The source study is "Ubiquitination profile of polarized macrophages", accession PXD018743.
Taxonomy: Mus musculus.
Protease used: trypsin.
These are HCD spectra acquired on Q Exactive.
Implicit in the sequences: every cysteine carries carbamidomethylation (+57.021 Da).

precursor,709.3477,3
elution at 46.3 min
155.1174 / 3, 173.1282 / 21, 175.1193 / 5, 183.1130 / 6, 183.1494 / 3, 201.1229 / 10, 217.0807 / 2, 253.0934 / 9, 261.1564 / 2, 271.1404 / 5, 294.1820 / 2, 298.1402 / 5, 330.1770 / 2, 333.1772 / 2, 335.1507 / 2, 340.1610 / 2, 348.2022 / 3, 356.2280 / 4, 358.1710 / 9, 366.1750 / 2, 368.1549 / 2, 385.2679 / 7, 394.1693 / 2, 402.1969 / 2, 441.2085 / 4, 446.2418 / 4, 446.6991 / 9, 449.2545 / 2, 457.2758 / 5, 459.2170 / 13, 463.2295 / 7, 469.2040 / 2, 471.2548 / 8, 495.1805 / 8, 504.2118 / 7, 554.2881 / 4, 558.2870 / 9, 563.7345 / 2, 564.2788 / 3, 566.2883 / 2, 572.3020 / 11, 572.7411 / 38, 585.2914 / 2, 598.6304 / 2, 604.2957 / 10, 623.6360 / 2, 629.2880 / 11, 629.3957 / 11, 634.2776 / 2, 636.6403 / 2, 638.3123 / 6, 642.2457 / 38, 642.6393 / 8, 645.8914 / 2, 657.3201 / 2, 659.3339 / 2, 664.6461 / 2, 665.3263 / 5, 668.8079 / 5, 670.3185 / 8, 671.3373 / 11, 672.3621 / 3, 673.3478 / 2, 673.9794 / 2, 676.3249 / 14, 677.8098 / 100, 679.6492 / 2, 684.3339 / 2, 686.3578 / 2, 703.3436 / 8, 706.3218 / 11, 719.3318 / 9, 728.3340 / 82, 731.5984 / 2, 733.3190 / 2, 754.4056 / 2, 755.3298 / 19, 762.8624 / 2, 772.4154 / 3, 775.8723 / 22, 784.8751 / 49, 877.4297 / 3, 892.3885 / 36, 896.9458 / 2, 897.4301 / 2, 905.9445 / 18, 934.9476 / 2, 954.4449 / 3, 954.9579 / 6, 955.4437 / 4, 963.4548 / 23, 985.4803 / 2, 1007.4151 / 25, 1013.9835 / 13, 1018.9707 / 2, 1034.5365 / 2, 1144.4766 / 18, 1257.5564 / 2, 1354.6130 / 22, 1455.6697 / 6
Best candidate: VTDK(+114.04)LTPIHDHIFCCR (firm)
PTMs: a diglycine remnant of ubiquitin on K4 | Error: +0.7 ppm | Explained intensity: 83% | Protein: Proteasome subunit beta type-6 (Psmb6, Q60692) | Measured neutral mass: 2125.021 Da | Stretches of unproven order: none
Peaks accounted for: 175.12 = y1+, 335.15 = y2+, 495.18 = y3+, 642.25 = y4+, 755.33 = y5+, 892.39 = y6+, 446.70 = y6++, 1007.42 = y7+, 504.21 = y7++, 1144.48 = y8+, 572.74 = y8++, 1257.56 = y9+, 629.29 = y9++, 1354.61 = y10+, 677.81 = y10++, 1455.67 = y11+, 728.33 = y11++, 784.88 = y12++, 905.94 = y13++, 604.30 = y13+++, 963.45 = y14++, 642.64 = y14+++, 1013.98 = y15++, 676.32 = y15+++, 201.12 = b2+, 558.29 = b4+, 772.42 = b6+, 686.36 = b11++, 563.73 = y8-H2O++, 668.81 = y10-H2O++, 719.33 = y11-H2O++, 775.87 = y12-H2O++, 896.95 = y13-H2O++, 897.43 = y13-NH3++, 954.44 = y14-H2O++, 183.11 = b2-H2O+, 298.14 = b3-H2O+, 754.41 = b6-H2O+, 173.13 = a2+, 703.34 = precursor-H2O+++, 217.08 = int. TD, 253.09 = int. HD, 330.18 = int. DK(+114.04)-CO, 348.20 = int. PIH, 356.23 = int. K(+114.04)L, 358.17 = int. DK(+114.04), 366.18 = int. IHD, 441.21 = int. TDK(+114.04)-H2O, 457.28 = int. K(+114.04)LT, 459.22 = int. TDK(+114.04), 463.23 = int. PIHD, 471.25 = int. DK(+114.04)L, 572.30 = int. TDK(+114.04)L